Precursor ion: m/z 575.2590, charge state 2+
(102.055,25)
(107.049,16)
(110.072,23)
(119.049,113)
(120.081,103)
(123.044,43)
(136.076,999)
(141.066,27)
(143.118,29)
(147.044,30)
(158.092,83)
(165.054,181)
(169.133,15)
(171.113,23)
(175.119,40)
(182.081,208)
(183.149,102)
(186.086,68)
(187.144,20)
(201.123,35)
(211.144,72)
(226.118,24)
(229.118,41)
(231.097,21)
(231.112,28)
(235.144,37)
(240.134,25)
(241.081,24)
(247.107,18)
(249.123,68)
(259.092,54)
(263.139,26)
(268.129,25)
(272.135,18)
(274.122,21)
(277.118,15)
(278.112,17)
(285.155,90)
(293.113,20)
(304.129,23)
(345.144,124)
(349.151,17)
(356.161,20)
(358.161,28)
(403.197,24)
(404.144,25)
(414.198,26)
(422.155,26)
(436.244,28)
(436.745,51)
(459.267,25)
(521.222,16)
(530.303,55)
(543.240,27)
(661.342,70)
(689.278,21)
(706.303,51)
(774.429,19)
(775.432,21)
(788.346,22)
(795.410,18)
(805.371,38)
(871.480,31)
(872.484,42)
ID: NAVEEYVYY - 0.99
Modifications: none; Mass error: +0.7 ppm; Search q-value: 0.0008; Cleavage: one end was not made by the enzyme; Order not shown by the fragments: N1-A2
Peaks accounted for:
ion	m/z
imm. E	102.055
imm. Y	136.076
internal AV-28	143.118
a2	158.092
internal AV	171.113
y1	182.081
b2	186.086
internal VE-28	201.123
internal VE	229.118
internal EE-28	231.097
internal YV-28	235.144
internal EE-18	241.081
internal EE	259.092
internal YV	263.139
b3-17	268.129
b3	285.155
internal EY	293.113
y2	345.144
internal VEE	358.161
internal EEY-18	404.144
b4	414.198
internal EEY	422.155
internal VEEY	521.222
b5	543.240
b6-17	689.278
b6	706.303
b7-17	788.346
b7	805.371

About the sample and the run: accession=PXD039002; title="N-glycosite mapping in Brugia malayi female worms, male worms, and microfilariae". Sampled organism(s): Brugia malayi. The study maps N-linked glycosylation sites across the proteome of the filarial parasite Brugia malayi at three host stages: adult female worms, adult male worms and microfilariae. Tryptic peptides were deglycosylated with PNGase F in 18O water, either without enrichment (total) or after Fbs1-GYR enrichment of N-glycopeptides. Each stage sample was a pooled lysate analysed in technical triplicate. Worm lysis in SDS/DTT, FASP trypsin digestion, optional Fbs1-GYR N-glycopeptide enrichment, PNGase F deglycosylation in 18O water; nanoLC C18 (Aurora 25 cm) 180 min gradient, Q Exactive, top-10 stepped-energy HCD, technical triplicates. Recorded for this sample: material: microfilariae; time: microfilariae; treatment: PNGase F deglycosylation in 18O water; extract: total tryptic peptides (no enrichment). For digestion, trypsin was used. Acquired on Q Exactive with HCD.